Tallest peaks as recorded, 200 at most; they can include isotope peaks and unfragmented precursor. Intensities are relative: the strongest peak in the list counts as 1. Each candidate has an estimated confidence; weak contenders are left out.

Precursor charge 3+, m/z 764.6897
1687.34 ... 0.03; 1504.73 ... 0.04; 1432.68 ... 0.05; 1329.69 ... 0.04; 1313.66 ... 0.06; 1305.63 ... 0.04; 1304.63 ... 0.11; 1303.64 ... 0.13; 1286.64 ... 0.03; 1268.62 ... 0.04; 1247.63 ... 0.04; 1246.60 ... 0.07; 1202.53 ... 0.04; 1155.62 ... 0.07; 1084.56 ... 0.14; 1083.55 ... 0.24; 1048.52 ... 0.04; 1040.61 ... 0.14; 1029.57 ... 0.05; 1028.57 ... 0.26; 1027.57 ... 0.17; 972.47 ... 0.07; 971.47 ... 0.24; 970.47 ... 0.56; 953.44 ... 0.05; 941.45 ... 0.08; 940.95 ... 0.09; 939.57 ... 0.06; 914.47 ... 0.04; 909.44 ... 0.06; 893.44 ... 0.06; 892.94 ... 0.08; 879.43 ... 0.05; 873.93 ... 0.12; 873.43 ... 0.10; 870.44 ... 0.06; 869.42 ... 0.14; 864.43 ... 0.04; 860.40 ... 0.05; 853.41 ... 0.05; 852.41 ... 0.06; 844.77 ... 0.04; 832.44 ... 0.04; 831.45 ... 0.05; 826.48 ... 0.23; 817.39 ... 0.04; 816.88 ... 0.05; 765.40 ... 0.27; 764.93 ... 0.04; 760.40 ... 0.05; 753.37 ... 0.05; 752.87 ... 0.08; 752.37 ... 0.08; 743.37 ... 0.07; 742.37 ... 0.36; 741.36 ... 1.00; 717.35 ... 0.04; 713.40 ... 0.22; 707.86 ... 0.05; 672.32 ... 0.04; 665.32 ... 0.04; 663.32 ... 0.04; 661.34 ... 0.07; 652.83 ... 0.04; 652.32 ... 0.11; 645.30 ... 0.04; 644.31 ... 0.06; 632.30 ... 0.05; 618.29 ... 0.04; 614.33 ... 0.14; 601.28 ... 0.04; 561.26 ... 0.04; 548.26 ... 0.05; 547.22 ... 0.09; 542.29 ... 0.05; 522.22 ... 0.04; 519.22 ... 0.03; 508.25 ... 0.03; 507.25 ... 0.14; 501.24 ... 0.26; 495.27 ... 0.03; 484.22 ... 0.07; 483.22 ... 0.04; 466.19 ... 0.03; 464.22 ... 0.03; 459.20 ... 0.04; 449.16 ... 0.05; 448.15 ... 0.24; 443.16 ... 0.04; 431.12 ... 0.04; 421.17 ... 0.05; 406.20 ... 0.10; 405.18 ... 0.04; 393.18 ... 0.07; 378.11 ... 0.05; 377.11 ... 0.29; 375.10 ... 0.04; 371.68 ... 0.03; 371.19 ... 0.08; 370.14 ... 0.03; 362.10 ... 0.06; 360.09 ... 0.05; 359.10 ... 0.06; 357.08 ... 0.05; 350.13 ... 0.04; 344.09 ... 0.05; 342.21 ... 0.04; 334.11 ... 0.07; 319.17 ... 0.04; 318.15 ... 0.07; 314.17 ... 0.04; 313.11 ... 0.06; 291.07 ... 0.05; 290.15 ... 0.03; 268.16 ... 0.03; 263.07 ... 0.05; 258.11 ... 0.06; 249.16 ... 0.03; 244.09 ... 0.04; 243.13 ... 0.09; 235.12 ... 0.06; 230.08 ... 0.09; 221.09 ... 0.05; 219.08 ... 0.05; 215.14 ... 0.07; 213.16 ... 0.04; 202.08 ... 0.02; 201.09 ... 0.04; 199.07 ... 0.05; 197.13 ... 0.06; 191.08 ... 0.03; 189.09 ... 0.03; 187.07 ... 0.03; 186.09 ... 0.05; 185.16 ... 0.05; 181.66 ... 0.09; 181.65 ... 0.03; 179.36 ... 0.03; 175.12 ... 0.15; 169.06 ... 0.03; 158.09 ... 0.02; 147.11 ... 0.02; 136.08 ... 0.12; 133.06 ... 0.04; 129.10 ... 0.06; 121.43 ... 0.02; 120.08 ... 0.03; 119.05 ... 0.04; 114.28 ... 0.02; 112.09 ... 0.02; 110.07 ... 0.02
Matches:
1. NDM(+15.99)AVLEAEGYITQPHTSSGR, 0.99
Mods: oxidation on M3
Formula: C95H150N28O36S
Error: -0.7 ppm
Intensity explained: 58%
Bond coverage: 18 of 20
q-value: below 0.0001
Precursor neutral mass: 2291.047 Da
Annotation: 175.12: y1, 319.17: y3, 406.20: y4, 507.25: y5, 644.31: y6, 741.36: y7, 371.19: y7^2, 869.42: y8, 970.47: y9, 1083.55: y10, 542.29: y10^2, 1246.60: y11, 1303.64: y12, 652.32: y12^2, 1432.68: y13, 752.37: y14^2, 816.88: y15^2, 873.43: y16^2, 230.08: b2, 377.11: b3, 448.15: b4, 547.22: b5, 158.09: y1-NH3, 852.41: y8-NH3, 953.44: y9-NH3, 864.43: y16-H2O^2, 313.11: b3-CH4SO, 359.10: b3-H2O, 360.09: b3-NH3, 431.12: b4-NH3, 483.22: b5-CH4SO, 202.08: a2, 169.06: internal EG-H2O, 185.16: internal VL-CO, 187.07: internal EG, 189.09: internal TS, 191.08: internal M(+15.99)A-CO, 197.13: internal IT-H2O, 201.09: internal EA, 213.16: internal VL, 215.14: internal IT, 219.08: internal M(+15.99)A, 221.09: internal GY, 235.12: internal PH, 243.13: internal LE, 258.11: internal AEG, 263.07: internal DM(+15.99), 314.17: internal LEA, 318.15: internal M(+15.99)AV, 334.11: internal DM(+15.99)A, 342.21: internal VLE, 350.13: internal EGY, 421.17: internal AEGY, 464.22: internal TQPH, 110.07: Imm-H, 112.09: Imm-R-NH3, 136.08: Imm-Y, 378.11: b3 13C, 449.16: b4 13C, 508.25: y5 13C, 652.83: y12^2 13C, 742.37: y7 13C, 743.37: y7 13C2, 752.87: y14^2 13C, 753.37: y14^2 13C2, 817.39: y15^2 13C, 853.41: y8-NH3 13C, 873.93: y16^2 13C, 971.47: y9 13C, 972.47: y9 13C2, 1084.56: y10 13C

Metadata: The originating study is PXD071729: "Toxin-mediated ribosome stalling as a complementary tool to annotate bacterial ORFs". Sampled organism(s): Mycobacterium tuberculosis H37Rv. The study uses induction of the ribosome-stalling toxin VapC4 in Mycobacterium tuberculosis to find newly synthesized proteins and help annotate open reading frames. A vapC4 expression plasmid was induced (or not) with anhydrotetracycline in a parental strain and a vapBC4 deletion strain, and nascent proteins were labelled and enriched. Protein cleavage by trypsin. Acquisition instrument: Orbitrap Eclipse.